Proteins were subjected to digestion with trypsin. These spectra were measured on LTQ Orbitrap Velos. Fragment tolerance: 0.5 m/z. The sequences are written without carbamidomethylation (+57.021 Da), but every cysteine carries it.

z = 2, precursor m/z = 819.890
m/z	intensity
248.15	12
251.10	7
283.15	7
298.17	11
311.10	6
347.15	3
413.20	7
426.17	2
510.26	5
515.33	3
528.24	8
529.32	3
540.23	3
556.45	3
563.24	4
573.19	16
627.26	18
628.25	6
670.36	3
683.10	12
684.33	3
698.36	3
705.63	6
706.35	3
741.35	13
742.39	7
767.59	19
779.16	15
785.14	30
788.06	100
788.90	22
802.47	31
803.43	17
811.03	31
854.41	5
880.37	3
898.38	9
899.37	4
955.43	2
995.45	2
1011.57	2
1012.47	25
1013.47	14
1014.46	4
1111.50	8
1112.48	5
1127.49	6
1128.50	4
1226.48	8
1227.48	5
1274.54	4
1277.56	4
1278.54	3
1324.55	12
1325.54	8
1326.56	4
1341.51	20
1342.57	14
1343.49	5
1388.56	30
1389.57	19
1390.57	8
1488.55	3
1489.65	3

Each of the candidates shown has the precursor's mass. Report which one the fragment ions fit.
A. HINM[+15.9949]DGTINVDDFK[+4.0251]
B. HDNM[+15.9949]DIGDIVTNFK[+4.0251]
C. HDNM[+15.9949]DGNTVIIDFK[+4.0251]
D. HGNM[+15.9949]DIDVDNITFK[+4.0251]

A fits best. Matched ions (b and y): 20 for A, 6 for B, 6 for C and 9 for D.

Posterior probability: 99%
Fragment ions:
251.10 → b2
298.17 → y2
347.15 → b3-18
413.20 → y3
510.26 → y4-18
528.24 → y4
529.32 → y4 iso1
627.26 → b5 or y5
741.35 → y6
742.39 → y6 iso1
785.14 → b7
811.03 → precursor-18^2
854.41 → y7
880.37 → b8-18
898.38 → b8
899.37 → b8 iso1
955.43 → y8
1012.47 → y9
1013.47 → y9 iso1
1111.50 → b10
1112.48 → b10 iso1
1127.49 → y10
1128.50 → y10 iso1
1226.48 → b11
1227.48 → b11 iso1
1274.54 → y11
1324.55 → b12-17
1325.54 → b12-17 iso1
1341.51 → b12
1342.57 → b12 iso1
1388.56 → y12
1389.57 → y12 iso1
1488.55 → b13
1489.65 → b13 iso1